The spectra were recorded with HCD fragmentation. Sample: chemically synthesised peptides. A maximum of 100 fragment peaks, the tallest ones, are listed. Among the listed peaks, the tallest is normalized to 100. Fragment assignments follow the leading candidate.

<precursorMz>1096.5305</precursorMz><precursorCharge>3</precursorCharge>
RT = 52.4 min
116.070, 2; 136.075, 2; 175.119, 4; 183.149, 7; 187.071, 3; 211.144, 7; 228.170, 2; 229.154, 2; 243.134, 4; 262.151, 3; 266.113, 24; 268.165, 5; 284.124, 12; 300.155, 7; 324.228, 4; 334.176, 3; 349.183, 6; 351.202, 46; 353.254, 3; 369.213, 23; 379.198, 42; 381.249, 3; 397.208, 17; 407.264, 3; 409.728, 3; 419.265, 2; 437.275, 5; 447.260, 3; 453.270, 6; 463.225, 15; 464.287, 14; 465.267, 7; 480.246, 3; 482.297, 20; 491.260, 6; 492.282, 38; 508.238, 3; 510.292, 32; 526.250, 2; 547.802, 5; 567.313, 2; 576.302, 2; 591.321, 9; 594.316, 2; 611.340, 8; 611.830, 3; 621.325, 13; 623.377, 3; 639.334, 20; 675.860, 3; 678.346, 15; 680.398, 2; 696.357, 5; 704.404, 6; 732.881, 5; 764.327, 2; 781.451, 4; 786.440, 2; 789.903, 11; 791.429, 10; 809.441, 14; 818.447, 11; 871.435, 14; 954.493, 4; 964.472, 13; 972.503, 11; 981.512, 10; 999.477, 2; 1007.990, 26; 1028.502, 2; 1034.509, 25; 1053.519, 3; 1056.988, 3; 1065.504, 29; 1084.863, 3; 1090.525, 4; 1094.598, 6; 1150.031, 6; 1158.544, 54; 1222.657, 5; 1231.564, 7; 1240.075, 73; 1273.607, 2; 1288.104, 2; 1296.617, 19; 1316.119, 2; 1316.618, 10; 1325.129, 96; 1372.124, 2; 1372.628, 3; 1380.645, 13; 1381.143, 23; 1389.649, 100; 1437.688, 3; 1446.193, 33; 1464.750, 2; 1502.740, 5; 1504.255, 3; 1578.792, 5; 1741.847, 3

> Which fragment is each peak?
y1: 175.119
y2: 262.151
y3: 349.183
y4: 463.225
y5: 591.321
y6: 704.404
y7: 818.447
y7++: 409.728
y8: 981.512
y8++: 491.260
y9: 1094.598
y9++: 547.802
y10: 1222.657
y10++: 611.830
y11++: 675.860
y12: 1464.750
y12++: 732.881
y13: 1578.792
y13++: 789.903
y14: 1741.847
y14++: 871.435
y15++: 964.472
y16++: 1007.990
y17++: 1065.504
y18++: 1158.544
y19++: 1240.075
y20++: 1296.617
y21++: 1325.129
y22++: 1389.649
y23++: 1446.193
y24++: 1502.740
y25+++: 1034.509
y26+++: 1053.519
b2: 187.071
b3: 284.124
b4: 397.208
b5: 510.292
b6: 639.334
b7: 696.357
b8: 809.441
b9: 972.503
b11: 1273.607
y16-NH3++: 999.477
y17-NH3++: 1056.988
y18-NH3++: 1150.031
y19-NH3++: 1231.564
y20-NH3++: 1288.104
y21-H2O++: 1316.119
y21-NH3++: 1316.618
y22-H2O++: 1380.645
y22-NH3++: 1381.143
y23-NH3++: 1437.688
b3-H2O: 266.113
b4-H2O: 379.198
b5-H2O: 492.282
b6-H2O: 621.325
b7-H2O: 678.346
b8-H2O: 791.429
b9-H2O: 954.493
a4: 369.213
a5: 482.297
a6: 611.340
precursor-H2O+++: 1090.525
int. PL-CO: 183.149
int. PL: 211.144
int. LE: 243.134
int. GPL: 268.165
int. LEG: 300.155
int. PLL: 324.228
int. GLY: 334.176
int. GPLL: 381.249
int. PLLE: 453.270
int. PLLEGL: 623.377
imm(Y): 136.075

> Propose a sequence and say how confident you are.
EGPLLEGLYWDSWYNNQQLYNLKNSSR
Confidence: 99%
Not ruled out: none found